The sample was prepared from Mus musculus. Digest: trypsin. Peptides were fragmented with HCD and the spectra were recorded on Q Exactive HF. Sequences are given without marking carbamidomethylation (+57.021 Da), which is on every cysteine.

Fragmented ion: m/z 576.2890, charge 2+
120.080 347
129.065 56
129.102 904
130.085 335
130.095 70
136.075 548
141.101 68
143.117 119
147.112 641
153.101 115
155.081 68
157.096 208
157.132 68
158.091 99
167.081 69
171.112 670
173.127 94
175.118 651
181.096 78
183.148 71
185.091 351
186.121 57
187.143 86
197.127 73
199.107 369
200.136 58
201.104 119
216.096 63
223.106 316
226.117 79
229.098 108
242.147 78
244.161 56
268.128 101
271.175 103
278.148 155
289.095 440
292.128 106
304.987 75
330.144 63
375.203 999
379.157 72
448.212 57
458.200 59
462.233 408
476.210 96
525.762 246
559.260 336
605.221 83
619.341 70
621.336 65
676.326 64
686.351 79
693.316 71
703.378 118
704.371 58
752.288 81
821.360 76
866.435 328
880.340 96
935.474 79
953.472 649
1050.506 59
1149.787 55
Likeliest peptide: TPSYQLSPMK, 0.99
Chemical formula: C51H82N12O16S; Error: -5.0 ppm; Matched intensity: 65%; Cleavages seen: 8 of 9; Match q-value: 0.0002; From protein: Nibrin (Nbn, Q9R207); Order not fixed by the main ion series: Q5-L6
Fragment ions:
147.112	y1
278.148	y2
375.203	y3
462.233	y4
703.378	y6
866.435	y7
953.472	y8
1050.506	y9
525.762	y9 2+
199.107	b2
129.102	y1-H2O
130.085	y1-NH3
686.351	y6-NH3
935.474	y8-H2O
181.096	b2-H2O
268.128	b3-H2O
171.112	a2
157.096	internal PS-CO
167.081	internal PS-H2O
185.091	internal PS
201.104	internal PM-CO
229.098	internal PM
242.147	internal QL
292.128	internal YQ
379.157	internal SYQ
476.210	internal PSYQ
676.326	internal PSYQLS
136.075	Y immonium